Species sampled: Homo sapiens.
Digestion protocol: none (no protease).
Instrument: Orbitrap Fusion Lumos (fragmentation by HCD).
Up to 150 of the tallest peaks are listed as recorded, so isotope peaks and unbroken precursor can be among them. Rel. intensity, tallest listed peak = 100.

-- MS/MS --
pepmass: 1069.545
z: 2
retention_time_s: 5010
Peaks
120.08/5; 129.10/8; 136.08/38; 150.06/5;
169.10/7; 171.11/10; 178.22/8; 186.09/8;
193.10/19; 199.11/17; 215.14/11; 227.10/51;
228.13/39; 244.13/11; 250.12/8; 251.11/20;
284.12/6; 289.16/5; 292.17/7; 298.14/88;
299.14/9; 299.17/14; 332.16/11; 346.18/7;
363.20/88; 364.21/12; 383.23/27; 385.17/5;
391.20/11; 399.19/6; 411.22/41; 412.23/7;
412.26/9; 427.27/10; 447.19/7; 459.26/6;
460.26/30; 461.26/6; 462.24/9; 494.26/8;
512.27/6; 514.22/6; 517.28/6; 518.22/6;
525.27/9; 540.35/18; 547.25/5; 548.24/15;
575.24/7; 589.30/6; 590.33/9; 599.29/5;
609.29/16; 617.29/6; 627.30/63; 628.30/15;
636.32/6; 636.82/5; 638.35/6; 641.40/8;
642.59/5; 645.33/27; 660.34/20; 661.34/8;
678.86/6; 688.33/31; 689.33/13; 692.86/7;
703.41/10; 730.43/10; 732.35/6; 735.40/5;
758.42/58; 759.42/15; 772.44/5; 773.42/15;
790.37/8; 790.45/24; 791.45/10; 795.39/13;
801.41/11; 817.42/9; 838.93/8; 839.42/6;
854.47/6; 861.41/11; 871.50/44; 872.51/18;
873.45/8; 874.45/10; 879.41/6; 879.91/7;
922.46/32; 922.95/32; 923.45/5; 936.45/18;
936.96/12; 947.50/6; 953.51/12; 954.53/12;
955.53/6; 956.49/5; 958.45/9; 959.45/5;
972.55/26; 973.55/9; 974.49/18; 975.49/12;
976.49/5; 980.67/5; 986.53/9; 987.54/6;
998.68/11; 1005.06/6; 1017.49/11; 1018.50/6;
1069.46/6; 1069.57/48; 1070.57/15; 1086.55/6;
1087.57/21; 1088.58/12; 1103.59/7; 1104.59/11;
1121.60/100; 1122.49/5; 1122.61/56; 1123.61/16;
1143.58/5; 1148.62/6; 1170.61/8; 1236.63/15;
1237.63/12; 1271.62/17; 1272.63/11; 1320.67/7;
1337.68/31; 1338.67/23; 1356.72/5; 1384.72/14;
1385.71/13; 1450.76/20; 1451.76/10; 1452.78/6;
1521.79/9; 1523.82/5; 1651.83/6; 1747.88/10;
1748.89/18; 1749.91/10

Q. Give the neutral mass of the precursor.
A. Subtract 1.00728 from the m/z and multiply the result by 2: 2137.075 Da.

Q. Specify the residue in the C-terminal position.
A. The residue is methionine (M).

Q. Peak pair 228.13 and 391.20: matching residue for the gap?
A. The gap amounts to 163.07; the matching residue is tyrosine (Y) at residue mass 163.06.

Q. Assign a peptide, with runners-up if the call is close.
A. LGGYPEAITDPAYKGQILTM (confident, 99%)

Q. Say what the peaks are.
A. 1121.60 y10; 298.14 internal-PEA; 363.20 a4; 627.30 internal-PEAITD; 1122.61 y10 M+1; 411.22 internal-PEAI; 228.13 b3; 136.08 imm Y; 688.33 b7; 1337.68 y12; 460.26 internal-PAYK; 645.33 y6-NH3; 790.45 y7; 251.11 y2; 1450.76 y13; 660.34 y12-H2O++; 1748.89 y16 M+1; 1123.61 y10 M+2; 1236.63 y11; 628.30 internal-PEAITD M+1; 773.42 y7-NH3; 299.17 internal-GQI; 689.33 b7 M+1; 953.51 y8; 364.21 a4 M+1; 1237.63 y11 M+1; 332.16 internal-PAY; 391.20 b4; 1017.49 b10; 801.41 b8; 791.45 y7 M+1; 874.45 y16++; 427.27 internal-KGQI; 1747.88 y16; 171.11 b2; 1451.76 y13 M+1; 1749.91 y16 M+2; 1521.79 y14; 412.26 internal-GQIL; 299.14 internal-PEA M+1; 1103.59 y10-H2O; 447.19 internal-GYPE; 346.18 y3-H2O; 412.23 internal-PEAI M+1; 617.29 b6; 589.30 a6; 284.12 internal-DPA; 512.27 internal-PEAIT; 459.26 y4-H2O; 517.28 internal-PAYKG; 1018.50 b10 M+1; 461.26 internal-PAYK M+1; 385.17 internal-TDPA; 599.29 b6-H2O; 772.44 y7-H2O; 150.06 y1

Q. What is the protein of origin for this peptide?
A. Carbamoyl-phosphate synthase [ammonia], mitochondrial (CPS1, P31327), residues 77 to 96.

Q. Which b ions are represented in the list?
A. b2, b3, b4, b6, b7, b8 and b10.

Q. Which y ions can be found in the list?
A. y1, y2, y7, y8, y10, y11, y12, y13, y14 and y16.